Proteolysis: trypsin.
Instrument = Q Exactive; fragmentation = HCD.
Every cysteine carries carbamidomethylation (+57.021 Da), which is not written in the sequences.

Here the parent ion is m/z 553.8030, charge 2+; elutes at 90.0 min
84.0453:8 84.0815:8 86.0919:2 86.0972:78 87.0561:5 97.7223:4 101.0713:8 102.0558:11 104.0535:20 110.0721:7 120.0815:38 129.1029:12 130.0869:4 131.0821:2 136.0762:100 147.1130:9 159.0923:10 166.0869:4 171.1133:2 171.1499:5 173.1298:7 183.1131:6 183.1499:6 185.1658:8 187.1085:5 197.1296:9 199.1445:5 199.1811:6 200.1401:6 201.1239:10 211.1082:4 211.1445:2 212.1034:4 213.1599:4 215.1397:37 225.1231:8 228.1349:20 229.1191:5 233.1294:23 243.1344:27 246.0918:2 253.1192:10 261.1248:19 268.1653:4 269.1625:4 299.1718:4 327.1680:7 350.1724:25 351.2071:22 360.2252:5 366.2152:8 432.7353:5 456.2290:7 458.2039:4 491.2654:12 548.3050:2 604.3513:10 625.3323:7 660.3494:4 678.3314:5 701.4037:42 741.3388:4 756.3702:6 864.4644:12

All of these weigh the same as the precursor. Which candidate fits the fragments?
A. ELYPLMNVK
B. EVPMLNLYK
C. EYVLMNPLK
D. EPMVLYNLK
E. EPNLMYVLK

Answer: A

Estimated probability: 99%
Annotation:
84.0453,Imm-E-H2O
84.0815,Imm-K-NH3
86.0972,Imm-L/I
87.0561,Imm-N
102.0558,a1+
104.0535,Imm-M
129.1029,y1-H2O+
130.0869,y1-NH3+
136.0762,Imm-Y
147.1130,y1+
183.1499,PL-CO internal
211.1445,PL internal
215.1397,a2+
225.1231,b2-H2O+
233.1294,YP-CO internal
243.1344,b2+
246.0918,MN internal
261.1248,YP internal
351.2071,y6++
360.2252,y3+
432.7353,y7++
456.2290,PLMN internal
491.2654,y4+
604.3513,y5+
701.4037,y6+
864.4644,y7+